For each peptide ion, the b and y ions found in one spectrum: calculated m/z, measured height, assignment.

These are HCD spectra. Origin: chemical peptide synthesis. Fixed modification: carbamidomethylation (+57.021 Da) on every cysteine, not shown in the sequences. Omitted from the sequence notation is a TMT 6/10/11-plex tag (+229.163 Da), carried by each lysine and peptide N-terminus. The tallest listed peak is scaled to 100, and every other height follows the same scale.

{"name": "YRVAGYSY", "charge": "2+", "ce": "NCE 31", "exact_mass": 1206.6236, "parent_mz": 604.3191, "mzs": [182.081, 269.113, 360.224, 388.734, 393.234, 432.177, 470.266, 513.782, 549.335, 719.440, 776.462, 815.405, 939.525, 1026.557], "intensities": [66, 100, 12, 16, 5, 3, 47, 99, 9, 5, 16, 11, 32, 19], "assignment": ["y1", "y2", "b4++", "b5++", "b1", "y3", "b6++", "b7++", "b2", "b4", "b5", "y7", "b6", "b7"]}

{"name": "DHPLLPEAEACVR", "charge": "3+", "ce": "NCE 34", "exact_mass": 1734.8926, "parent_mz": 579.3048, "mzs": [175.119, 241.632, 274.187, 290.158, 345.197, 346.700, 403.242, 434.218, 466.219, 482.256, 505.255, 516.290, 522.761, 634.298, 692.393, 705.335, 805.477, 834.377, 931.430, 1044.514], "intensities": [7, 6, 2, 21, 13, 61, 18, 3, 45, 100, 15, 1, 3, 10, 26, 35, 19, 20, 86, 11], "assignment": ["y1", "b2++", "y2", "b3++", "b1", "b4++", "b5++", "y3", "y8++", "b2", "y4", "b7++", "y9++", "y5", "b4", "y6", "b5", "y7", "y8", "y9"]}

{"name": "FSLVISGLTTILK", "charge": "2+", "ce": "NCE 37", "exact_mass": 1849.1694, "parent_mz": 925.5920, "mzs": [376.276, 377.239, 464.271, 489.360, 577.355, 602.444, 676.423, 703.492, 789.507, 804.539, 876.539, 933.561, 974.645, 1046.645, 1061.677, 1147.692, 1174.761, 1273.829, 1361.824, 1473.945], "intensities": [100, 39, 53, 54, 74, 19, 86, 17, 38, 21, 18, 23, 14, 16, 37, 8, 30, 9, 6, 10], "assignment": ["y1", "b1", "b2", "y2", "b3", "y3", "b4", "y4", "b5", "y5", "b6", "b7", "y7", "b8", "y8", "b9", "y9", "y10", "b11", "y12"]}

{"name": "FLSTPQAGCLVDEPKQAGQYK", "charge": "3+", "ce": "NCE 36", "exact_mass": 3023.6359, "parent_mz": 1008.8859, "mzs": [376.276, 377.239, 490.323, 539.339, 577.355, 640.890, 667.398, 678.402, 689.416, 724.419, 753.938, 795.456, 811.451, 860.985, 903.514, 917.527, 923.515, 974.551, 997.543, 1026.053, 1031.572, 1051.571, 1061.572, 1115.601, 1125.601, 1151.119, 1174.128, 1179.630, 1191.603, 1224.651, 1243.659, 1268.167, 1280.773, 1304.687, 1324.710, 1325.191, 1377.825, 1403.755, 1506.868, 1518.782, 1621.895, 1647.825, 1720.963], "intensities": [34, 55, 42, 22, 53, 3, 8, 80, 100, 33, 77, 31, 16, 8, 23, 6, 20, 20, 9, 14, 12, 9, 17, 9, 5, 6, 58, 3, 17, 9, 5, 12, 6, 9, 11, 11, 36, 9, 12, 23, 11, 11, 5], "assignment": ["y1", "b1", "b2", "y2", "b3", "y7++", "y3", "b4", "y8++", "y4", "y9++", "y5", "y10++", "y11++", "b6", "y12++", "y6", "b7", "y13++", "y14++", "b8", "b15++", "y15++", "b16++", "y16++", "b17++", "y17++", "b18++", "b9", "y18++", "b19++", "y19++", "y7", "b10", "y20++", "b20++", "y8", "b11", "y9", "b12", "y10", "b13", "y11"]}

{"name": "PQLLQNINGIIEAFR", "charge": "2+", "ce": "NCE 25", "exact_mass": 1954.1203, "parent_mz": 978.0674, "mzs": [175.119, 393.224, 455.282, 522.267, 568.366, 635.351, 681.450, 805.457, 809.508, 919.500, 1036.635, 1146.627, 1274.685, 1320.784, 1387.769, 1500.853], "intensities": [55, 65, 43, 25, 78, 33, 100, 22, 33, 44, 45, 26, 68, 25, 39, 22], "assignment": ["y1", "y3", "b2", "y4", "b3", "y5", "b4", "y7", "b5", "y8", "b7", "y10", "y11", "b10", "y12", "y13"]}

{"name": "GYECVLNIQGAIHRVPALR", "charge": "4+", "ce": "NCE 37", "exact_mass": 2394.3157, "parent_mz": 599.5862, "mzs": [175.119, 287.192, 288.203, 356.235, 424.764, 444.274, 450.255, 456.293, 481.306, 516.825, 545.336, 555.361, 579.298, 606.349, 609.365, 665.907, 722.928, 739.328, 779.470, 829.005, 838.397, 951.481, 1065.524], "intensities": [25, 3, 2, 1, 4, 2, 24, 11, 3, 4, 51, 5, 44, 2, 96, 50, 100, 70, 45, 5, 50, 8, 8], "assignment": ["y1", "b1", "y2", "y6++", "y7++", "y12+++", "b2", "y4", "y8++", "y9++", "y10++", "y5", "b3", "y16+++", "y11++", "y12++", "y13++", "b4", "y14++", "y15++", "b5", "b6", "b7"]}

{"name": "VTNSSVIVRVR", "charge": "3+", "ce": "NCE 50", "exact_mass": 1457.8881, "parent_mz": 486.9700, "mzs": [175.119, 215.648, 265.182, 274.187, 321.724, 329.239, 414.774, 430.288, 458.290, 515.312, 529.357, 544.329, 565.836, 631.361, 642.441, 718.393, 741.509, 817.462, 828.541, 915.573, 930.546, 1029.616], "intensities": [100, 2, 3, 35, 5, 98, 2, 73, 3, 2, 7, 68, 1, 37, 7, 23, 2, 4, 3, 2, 2, 2], "assignment": ["y1", "y3++", "y4++", "y2", "y5++", "b1", "y7++", "y3", "y8++", "y9++", "y4", "b3", "y10++", "b4", "y5", "b5", "y6", "b6", "y7", "y8", "b7", "y9"]}

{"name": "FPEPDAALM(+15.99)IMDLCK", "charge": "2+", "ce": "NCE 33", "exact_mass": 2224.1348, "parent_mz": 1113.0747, "mzs": [376.276, 377.239, 474.291, 536.306, 603.334, 649.390, 764.417, 811.911, 815.414, 886.451, 895.458, 924.959, 957.488, 1008.542, 1070.572, 1155.577, 1268.661, 1410.736, 1622.815], "intensities": [36, 100, 3, 19, 47, 42, 17, 8, 33, 8, 19, 11, 11, 14, 8, 6, 3, 6, 3], "assignment": ["y1", "b1", "b2", "y2", "b3", "y3", "y4", "y12++", "b5", "b6", "y5", "y14++", "b7", "y6", "b8", "y7", "y8", "y10", "y12"]}

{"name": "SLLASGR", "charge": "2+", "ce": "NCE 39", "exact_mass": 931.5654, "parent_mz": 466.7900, "mzs": [175.119, 232.140, 317.202, 319.172, 390.210, 430.286, 503.294, 543.370, 614.407, 616.378, 701.440], "intensities": [100, 14, 51, 12, 20, 79, 19, 69, 45, 15, 16], "assignment": ["y1", "y2", "b1", "y3", "y4", "b2", "y5", "b3", "b4", "y6", "b5"]}

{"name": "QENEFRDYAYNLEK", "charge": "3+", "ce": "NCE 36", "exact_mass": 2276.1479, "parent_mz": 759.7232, "mzs": [120.081, 358.229, 376.276, 487.271, 505.318, 517.267, 574.780, 601.314, 618.402, 656.312, 691.831, 730.357, 732.445, 773.362, 774.406, 830.384, 838.928, 877.425, 886.926, 895.509, 895.949, 951.447, 960.470, 966.546, 1129.609, 1148.553, 1244.636], "intensities": [17, 33, 100, 15, 52, 9, 63, 19, 35, 9, 15, 71, 48, 14, 74, 40, 9, 17, 20, 34, 19, 31, 41, 17, 21, 12, 14], "assignment": ["immonium F", "b1", "y1", "b2", "y2", "b6++", "b7++", "b3", "y3", "b8++", "b9++", "b4", "y4", "b10++", "y10++", "b11++", "y11++", "b5", "b12++", "y5", "y12++", "b13++", "y13++", "y6", "y7", "b7", "y8"]}

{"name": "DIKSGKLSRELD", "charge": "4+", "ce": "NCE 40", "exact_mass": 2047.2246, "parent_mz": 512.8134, "mzs": [134.045, 247.129, 345.197, 408.273, 439.622, 451.789, 458.281, 477.316, 480.300, 506.327, 530.991, 568.685, 573.838, 601.375, 617.354], "intensities": [31, 11, 69, 19, 79, 29, 24, 81, 15, 47, 24, 100, 13, 13, 35], "assignment": ["y1", "y2", "b1", "b3++", "b6+++", "b4++", "b2", "b7+++", "b5++", "b8+++", "y10+++", "y11+++", "y8++", "b10+++", "y9++"]}

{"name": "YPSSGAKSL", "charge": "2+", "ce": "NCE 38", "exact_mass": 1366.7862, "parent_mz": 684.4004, "mzs": [393.234, 488.287, 490.286, 575.337, 576.392, 577.318, 618.853, 647.429, 664.350, 704.450, 721.372, 791.482, 792.409, 878.514, 975.567], "intensities": [66, 7, 2, 9, 8, 3, 6, 4, 2, 8, 3, 10, 5, 11, 100], "assignment": ["b1", "y8++", "b2", "b7++", "y3", "b3", "b8++", "y4", "b4", "y5", "b5", "y6", "b6", "y7", "y8"]}